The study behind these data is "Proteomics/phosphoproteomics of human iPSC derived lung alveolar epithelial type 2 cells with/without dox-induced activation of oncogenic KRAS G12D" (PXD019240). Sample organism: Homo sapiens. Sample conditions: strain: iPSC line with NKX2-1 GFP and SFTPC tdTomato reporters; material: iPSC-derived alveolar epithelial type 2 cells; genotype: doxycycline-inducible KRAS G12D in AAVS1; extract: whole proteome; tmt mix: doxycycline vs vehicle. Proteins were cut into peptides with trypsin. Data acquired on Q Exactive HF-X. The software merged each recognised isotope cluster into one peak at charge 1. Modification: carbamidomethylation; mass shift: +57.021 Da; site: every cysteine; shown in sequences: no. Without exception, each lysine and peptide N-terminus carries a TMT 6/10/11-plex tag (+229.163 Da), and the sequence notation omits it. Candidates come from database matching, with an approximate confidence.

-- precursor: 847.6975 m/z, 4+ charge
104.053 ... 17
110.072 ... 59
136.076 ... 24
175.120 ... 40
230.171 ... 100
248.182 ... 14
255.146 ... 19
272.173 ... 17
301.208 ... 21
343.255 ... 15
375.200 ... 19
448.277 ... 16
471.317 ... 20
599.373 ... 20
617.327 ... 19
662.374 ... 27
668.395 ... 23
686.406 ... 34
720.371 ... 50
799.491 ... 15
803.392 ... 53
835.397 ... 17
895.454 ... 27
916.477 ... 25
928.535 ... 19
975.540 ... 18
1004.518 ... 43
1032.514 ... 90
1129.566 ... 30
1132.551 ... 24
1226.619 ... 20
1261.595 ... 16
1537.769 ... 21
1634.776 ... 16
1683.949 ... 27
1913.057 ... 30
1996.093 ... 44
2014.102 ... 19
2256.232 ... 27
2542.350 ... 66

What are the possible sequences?
LQQSLESSSHKTQTLESELGELEAER
Confidence: 99%

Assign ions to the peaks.
imm H (110.072), y1 (175.120), intact tag (230.171), b1 (343.255), y3 (375.200), b2 (471.317), b3 (599.373), y5 (617.327), b4-H2O (668.395), b4 (686.406), b5 (799.491), y7 (803.392), y8 (916.477), b6 (928.535), y10 (1132.551), y11 (1261.595), b11 (1683.949), b13 (1913.057), b14-H2O (1996.093), b14 (2014.102), b16 (2256.232)